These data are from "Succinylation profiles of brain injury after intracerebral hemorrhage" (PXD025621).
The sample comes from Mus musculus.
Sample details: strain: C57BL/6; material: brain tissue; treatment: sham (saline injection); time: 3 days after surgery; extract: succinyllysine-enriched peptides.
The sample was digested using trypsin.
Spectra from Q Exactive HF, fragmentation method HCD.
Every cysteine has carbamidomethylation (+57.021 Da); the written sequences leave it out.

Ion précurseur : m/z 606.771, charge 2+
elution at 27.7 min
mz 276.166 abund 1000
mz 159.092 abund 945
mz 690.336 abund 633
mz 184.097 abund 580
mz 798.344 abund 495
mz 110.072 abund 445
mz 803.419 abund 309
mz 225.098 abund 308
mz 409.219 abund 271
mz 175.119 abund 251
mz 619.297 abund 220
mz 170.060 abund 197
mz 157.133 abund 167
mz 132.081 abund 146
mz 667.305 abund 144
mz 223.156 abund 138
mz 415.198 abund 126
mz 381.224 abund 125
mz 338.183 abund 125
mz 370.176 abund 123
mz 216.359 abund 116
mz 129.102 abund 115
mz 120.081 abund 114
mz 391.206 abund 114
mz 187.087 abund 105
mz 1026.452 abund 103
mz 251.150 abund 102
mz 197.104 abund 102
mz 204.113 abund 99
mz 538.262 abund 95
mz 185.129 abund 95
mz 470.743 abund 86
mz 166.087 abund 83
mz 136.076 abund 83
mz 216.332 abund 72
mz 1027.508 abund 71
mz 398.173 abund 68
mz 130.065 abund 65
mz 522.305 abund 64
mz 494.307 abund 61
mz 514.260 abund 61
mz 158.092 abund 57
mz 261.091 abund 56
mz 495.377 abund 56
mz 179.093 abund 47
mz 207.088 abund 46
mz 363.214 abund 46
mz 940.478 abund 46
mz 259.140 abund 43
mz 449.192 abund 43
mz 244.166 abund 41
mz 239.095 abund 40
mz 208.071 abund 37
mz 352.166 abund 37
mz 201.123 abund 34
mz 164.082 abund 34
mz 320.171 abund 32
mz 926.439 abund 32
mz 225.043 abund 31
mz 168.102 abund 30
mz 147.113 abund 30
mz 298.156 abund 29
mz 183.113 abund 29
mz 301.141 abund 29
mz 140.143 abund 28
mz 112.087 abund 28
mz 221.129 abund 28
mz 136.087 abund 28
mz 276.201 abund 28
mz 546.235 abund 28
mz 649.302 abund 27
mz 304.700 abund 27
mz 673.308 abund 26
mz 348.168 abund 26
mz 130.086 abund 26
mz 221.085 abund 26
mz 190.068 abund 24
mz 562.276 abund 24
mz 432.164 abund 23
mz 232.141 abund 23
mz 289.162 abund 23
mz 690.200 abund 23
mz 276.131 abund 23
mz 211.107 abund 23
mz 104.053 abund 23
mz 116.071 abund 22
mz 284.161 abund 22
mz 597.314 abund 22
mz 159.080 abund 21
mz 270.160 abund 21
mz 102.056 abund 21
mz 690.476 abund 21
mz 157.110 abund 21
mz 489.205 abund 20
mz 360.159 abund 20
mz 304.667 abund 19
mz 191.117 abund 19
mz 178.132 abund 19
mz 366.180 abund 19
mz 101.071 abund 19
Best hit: WK(succ)MEFDTR - 99%
PTMs: succinylation on K2
Calculated mass: 1211.5281 Da
Intensity explained: 35%
Bond coverage: 6 of 7
From protein: NADH dehydrogenase [ubiquinone] iron-sulfur protein 4, mitochondrial (Ndufs4, Q9CXZ1)
Taxon: Mus musculus
Stretches of unproven order: F5-D6
Labelled peaks: 102.056 E immonium, 104.053 M immonium, 112.087 R-NH3 immonium, 120.081 F immonium, 157.110 y1-H2O, 158.092 y1-NH3, 159.092 W immonium, 175.119 y1, 259.140 y2-NH3, 276.166 y2, 398.173 b2-NH3, 415.198 b2, 489.205 internal K(succ)ME, 538.262 y4, 546.235 b3, 667.305 y5, 798.344 y6, 1026.452 y7